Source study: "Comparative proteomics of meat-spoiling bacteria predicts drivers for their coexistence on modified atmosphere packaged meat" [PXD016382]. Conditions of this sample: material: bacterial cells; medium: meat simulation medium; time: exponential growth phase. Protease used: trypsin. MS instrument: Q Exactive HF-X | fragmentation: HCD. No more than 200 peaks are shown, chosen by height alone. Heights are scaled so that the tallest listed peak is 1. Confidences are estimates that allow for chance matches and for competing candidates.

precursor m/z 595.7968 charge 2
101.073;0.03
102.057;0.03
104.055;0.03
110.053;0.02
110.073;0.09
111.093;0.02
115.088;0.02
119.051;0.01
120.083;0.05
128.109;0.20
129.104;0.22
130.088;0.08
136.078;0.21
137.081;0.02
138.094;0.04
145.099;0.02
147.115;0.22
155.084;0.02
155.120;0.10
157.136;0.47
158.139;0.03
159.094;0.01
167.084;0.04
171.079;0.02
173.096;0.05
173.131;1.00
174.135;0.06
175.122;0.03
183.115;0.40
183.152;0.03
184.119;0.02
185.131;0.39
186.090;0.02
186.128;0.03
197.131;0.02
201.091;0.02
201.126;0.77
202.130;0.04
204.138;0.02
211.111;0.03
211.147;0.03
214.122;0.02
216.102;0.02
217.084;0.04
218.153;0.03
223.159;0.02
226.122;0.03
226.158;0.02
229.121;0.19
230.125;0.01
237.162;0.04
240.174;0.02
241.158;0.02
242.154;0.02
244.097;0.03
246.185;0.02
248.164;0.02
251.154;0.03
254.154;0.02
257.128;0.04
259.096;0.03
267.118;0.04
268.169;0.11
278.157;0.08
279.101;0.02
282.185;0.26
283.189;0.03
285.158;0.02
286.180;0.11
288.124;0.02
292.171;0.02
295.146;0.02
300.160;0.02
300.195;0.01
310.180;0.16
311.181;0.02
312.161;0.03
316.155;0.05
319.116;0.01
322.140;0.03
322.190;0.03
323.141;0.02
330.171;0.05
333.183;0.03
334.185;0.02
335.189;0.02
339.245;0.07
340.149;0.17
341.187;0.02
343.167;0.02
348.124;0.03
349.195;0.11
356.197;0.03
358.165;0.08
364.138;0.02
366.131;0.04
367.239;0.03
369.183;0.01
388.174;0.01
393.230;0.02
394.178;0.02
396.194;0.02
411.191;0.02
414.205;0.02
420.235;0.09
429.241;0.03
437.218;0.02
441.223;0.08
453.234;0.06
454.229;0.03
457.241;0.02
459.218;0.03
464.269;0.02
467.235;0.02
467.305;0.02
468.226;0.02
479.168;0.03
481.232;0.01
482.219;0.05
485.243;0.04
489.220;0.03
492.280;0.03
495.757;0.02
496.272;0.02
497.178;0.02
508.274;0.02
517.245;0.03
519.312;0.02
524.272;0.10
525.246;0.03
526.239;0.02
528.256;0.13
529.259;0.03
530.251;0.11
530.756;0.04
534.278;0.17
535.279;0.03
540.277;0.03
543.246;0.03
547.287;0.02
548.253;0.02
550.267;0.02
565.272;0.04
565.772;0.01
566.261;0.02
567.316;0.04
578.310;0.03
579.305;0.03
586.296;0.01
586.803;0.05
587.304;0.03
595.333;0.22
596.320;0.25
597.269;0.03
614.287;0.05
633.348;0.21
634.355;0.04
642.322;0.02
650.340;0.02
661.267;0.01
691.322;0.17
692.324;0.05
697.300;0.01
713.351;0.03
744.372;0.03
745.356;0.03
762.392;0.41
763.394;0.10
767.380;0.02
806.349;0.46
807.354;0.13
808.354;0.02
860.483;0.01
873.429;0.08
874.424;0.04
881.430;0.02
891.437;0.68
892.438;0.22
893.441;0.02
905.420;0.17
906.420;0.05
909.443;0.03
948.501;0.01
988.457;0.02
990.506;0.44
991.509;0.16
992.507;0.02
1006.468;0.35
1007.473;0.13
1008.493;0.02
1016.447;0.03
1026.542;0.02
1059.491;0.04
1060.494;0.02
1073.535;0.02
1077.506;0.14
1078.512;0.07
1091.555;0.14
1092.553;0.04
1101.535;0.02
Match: LATVDYSMYK, strong
Theoretical neutral mass: 1189.5689 Da; Matched intensity: 30%; Bonds covered: 9 of 9; Neutral mass: 1189.579 Da; Order taken from the database: none
What each peak is:
  147.115 y1
  310.180 y2
  441.223 y3
  528.256 y4
  691.322 y5
  806.349 y6
  905.420 y7
  1006.468 y8
  1077.506 y9
  185.131 b2
  286.180 b3
  129.104 y1-H2O
  130.088 y1-NH3
  292.171 y2-H2O
  988.457 y8-H2O
  1059.491 y9-H2O
  530.251 y9-H2O 2+
  268.169 b3-H2O
  367.239 b4-H2O
  157.136 a2
  316.155 internal TVD
  497.178 internal DYSM
  104.055 M immonium
  136.078 Y immonium
  137.081 Y immonium isotope
  158.139 a2 isotope
  311.181 y2 isotope
  529.259 y4 isotope
  530.756 y9-H2O 2+ isotope
  692.324 y5 isotope
  807.354 y6 isotope
  808.354 y6 2nd isotope
  906.420 y7 isotope
  1007.473 y8 isotope
  1060.494 y9-H2O isotope
  1078.512 y9 isotope
Likely also present: VTVEEVNAAMK (2+, m/z 595.82): b2 201.126, y2 278.157, b3 300.195, y3 349.195, y4 420.235, b4 429.241, y5 534.278, y6 633.348, y7 762.392, y8 891.437, y9 990.506, y10 1091.555